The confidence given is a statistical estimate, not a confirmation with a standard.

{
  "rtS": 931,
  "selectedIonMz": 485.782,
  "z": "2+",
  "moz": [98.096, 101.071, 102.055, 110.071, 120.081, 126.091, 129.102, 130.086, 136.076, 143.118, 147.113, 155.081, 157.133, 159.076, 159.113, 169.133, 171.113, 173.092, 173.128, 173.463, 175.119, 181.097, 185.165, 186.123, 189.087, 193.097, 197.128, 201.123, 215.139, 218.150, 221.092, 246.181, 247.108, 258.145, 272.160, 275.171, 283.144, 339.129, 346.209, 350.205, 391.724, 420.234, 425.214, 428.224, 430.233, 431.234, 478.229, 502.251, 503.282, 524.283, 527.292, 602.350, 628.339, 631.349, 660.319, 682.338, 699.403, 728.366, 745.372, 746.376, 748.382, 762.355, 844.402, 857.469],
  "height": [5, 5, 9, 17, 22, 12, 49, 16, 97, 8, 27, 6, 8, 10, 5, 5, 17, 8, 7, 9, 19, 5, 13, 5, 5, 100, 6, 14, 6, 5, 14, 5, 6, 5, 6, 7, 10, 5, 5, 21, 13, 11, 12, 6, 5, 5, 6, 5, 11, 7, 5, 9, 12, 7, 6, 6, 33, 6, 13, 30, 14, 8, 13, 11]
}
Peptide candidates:
1) IGTPVVEGAK (firm, 99%)
Chemical formula: C43H75N11O14
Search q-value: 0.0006
Precursor neutral mass: 969.549 Da
Peak assignments: 102.06 = E immonium | 129.10 = y1-H2O | 130.09 = y1-NH3 | 143.12 = a2 | 147.11 = y1 | 171.11 = b2 | 201.12 = y2-NH3 | 218.15 = y2 | 258.15 = y3-NH3 | 272.16 = b3 | 275.17 = y3 | 350.21 = y7^2 | 391.72 = y8-H2O^2 | 420.23 = y9-H2O^2 | 503.28 = y5 | 602.35 = y6 | 699.40 = y7 | 857.47 = y9

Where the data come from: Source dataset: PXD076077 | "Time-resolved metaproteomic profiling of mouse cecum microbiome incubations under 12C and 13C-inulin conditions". Digestion was done with trypsin. The spectra come from Orbitrap Fusion, and fragmentation was by HCD.